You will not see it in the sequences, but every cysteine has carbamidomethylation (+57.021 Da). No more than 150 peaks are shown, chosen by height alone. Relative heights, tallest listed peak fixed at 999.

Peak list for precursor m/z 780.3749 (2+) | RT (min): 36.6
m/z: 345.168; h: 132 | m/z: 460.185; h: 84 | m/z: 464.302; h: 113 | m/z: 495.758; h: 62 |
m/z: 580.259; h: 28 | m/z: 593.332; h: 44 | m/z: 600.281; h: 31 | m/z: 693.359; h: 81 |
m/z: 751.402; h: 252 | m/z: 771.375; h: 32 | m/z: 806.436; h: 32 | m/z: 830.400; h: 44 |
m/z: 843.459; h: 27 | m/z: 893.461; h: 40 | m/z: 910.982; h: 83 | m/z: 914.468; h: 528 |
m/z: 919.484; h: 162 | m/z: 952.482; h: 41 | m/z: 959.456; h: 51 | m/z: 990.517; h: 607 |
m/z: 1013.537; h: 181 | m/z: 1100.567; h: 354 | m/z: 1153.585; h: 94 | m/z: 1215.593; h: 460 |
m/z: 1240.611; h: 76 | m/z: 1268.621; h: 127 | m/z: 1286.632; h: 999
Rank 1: CLADSVYGTELGFK
P(correct): 0.99
Modified residues: only the fixed ones
Calculated mass: 1558.7337 Da
Precursor error: +1.0 ppm
Share of listed intensity explained: 64%
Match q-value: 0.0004
Neutral mass: 1558.735 Da
Peak identities:
y5	593.332
y7	751.402
y8	914.468
y9	1013.537
y10	1100.567
y11	1215.593
y12	1286.632
b4	460.185
y12-H2O	1268.621
parent-H2O^2	771.375

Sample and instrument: Species: Arabidopsis thaliana. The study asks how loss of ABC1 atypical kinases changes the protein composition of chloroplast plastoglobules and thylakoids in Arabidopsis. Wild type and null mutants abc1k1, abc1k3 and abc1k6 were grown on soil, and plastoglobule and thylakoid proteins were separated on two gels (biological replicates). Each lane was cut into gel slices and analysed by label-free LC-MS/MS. Conditions of this sample: strain: Col-0; time: 2.5 weeks growth; medium: soil, 16 hour photoperiod. Proteins were proteolysed with trypsin. Source instrument: Q Exactive.